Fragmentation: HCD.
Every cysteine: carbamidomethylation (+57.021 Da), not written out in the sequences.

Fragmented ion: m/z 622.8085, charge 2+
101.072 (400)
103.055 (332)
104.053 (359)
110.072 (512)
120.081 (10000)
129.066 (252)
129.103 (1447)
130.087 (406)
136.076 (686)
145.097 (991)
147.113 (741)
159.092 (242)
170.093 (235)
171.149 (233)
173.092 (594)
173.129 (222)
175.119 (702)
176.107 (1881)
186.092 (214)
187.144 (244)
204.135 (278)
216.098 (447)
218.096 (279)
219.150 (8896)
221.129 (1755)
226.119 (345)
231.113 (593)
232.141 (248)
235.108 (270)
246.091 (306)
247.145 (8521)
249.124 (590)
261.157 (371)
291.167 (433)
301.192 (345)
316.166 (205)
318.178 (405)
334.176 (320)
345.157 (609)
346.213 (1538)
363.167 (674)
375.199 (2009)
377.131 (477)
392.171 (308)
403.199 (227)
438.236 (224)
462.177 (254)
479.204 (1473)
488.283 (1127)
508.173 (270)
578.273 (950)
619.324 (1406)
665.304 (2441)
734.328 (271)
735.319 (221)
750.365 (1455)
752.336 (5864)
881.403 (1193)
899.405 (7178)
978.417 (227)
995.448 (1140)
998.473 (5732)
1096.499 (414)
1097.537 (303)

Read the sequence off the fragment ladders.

Converting the precursor at m/z 622.8085 (2+) to neutral mass gives 1243.602 Da.

y ladder as read from the C-terminus, with water plus a proton (19.018) as the base:
y1 175.119: +156.101 = R
y2 232.141: +57.022 = G
y3 392.171: +160.030 = C(+57.02)
y4 479.204: +87.033 = S
y5 578.273: +99.069 = V
y6 665.304: +87.031 = S
y7 752.336: +87.032 = S
y8 899.405: +147.069 = F
y9 998.473: +99.068 = V
y10 1097.537: +99.064 = V
Last y ion to whole peptide (MH+): 147.07 = F

The b ions, taken from the N-terminus, build up from a proton (1.007):
b2 247.145: +246.138 = a gap that fits F + V (order open)
b3 346.213: +99.068 = V

Matched peptide: FVVFSSVSCGR. Calculated mass: 1243.602 Da.

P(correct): 99%
Ions assigned: y1 175.119, y2 232.141, y3 392.171, y4 479.204, y5 578.273, y6 665.304, y7 752.336, y8 899.405, y9 998.473, y10 1097.537, b2 247.145, b3 346.213, y4-17 462.177, y7-18 734.328, y8-18 881.403, a2 219.150, int. FS 235.108, int. VFS-18 316.166, int. VFS 334.176, immonium F 120.081
Likely also present: FTNMMMIGGNK (2+, m/z 622.29): y1 147.113, b2 249.124, y2 261.157, y3 318.178, b3 363.167, y4 375.199, y5 488.283, y6 619.324, y7 750.365, y9 995.448, y10 1096.499